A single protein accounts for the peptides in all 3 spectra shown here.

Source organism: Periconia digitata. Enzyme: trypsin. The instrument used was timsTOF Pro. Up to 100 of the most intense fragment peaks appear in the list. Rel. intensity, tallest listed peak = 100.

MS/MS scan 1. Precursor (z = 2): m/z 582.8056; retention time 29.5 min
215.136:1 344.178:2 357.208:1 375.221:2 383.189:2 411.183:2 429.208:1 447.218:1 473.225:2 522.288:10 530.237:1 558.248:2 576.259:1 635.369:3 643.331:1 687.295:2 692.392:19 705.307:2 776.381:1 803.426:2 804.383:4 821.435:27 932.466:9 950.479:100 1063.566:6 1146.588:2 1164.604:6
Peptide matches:
- TIEEGIFEVK (confident)
Marked peaks:
mz,ion
375.221,y3
522.288,y4
635.369,y5
692.392,y6
821.435,y7
950.479,y8
1063.566,y9
215.136,b2
344.178,b3
473.225,b4
530.237,b5
643.331,b6
357.208,y3-H2O
803.426,y7-H2O
932.466,y8-H2O
1164.604,precursor
447.218,internal EGIF

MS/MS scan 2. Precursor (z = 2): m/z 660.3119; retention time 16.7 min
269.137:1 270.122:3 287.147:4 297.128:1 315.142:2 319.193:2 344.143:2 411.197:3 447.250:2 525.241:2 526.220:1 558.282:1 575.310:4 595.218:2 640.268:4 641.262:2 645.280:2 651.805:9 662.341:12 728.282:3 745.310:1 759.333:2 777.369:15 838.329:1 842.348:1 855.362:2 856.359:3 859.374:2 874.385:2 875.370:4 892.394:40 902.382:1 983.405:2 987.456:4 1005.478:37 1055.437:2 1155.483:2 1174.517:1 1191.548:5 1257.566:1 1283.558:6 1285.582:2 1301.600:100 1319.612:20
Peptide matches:
- QWLDDSQQATK (confident)
Marked peaks:
mz,ion
319.193,y3
447.250,y4
575.310,y5
662.341,y6
777.369,y7
892.394,y8
1005.478,y9
1191.548,y10
315.142,b2
745.310,b6
558.282,y5-NH3
874.385,y8-H2O
875.370,y8-NH3
987.456,y9-H2O
1174.517,y10-NH3
297.128,b2-H2O
411.197,b3-NH3
525.241,b4-H2O
526.220,b4-NH3
640.268,b5-H2O
728.282,b6-NH3
855.362,b7-H2O
983.405,b8-H2O
1055.437,b9-NH3
287.147,a2
1319.612,precursor
344.143,internal LDD

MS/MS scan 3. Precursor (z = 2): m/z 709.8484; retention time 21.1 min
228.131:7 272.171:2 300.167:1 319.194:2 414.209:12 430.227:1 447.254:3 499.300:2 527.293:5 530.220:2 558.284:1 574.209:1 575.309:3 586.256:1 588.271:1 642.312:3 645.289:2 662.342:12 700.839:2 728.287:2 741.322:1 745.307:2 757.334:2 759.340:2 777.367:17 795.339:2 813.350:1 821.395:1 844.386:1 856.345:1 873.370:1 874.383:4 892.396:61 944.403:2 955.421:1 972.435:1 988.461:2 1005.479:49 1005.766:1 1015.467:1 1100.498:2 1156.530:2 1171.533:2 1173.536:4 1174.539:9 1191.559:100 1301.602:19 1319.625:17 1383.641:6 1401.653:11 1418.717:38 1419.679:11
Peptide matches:
- VQWLDDSQQATK (confident)
Marked peaks:
mz,ion
319.194,y3
447.254,y4
575.309,y5
662.342,y6
777.367,y7
892.396,y8
1005.479,y9
1191.559,y10
1319.625,y11
228.131,b2
414.209,b3
527.293,b4
642.312,b5
757.334,b6
844.386,b7
972.435,b8
1100.498,b9
1171.533,b10
430.227,y4-NH3
558.284,y5-NH3
874.383,y8-H2O
988.461,y9-NH3
1173.536,y10-H2O
1174.539,y10-NH3
1301.602,y11-H2O
955.421,b8-NH3
499.300,a4
700.839,precursor-H2O²⁺
300.167,internal WL
530.220,internal WLDD

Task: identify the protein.
Heat shock protein 70 (PDIGIT_LOCUS3499, A0A9W4XRU6).

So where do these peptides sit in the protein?
TIEEGIFEVK (209-218), VQWLDDSQQATK (577-588), QWLDDSQQATK (578-588).

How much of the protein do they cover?
3% of the sequence (22 out of 651 residues).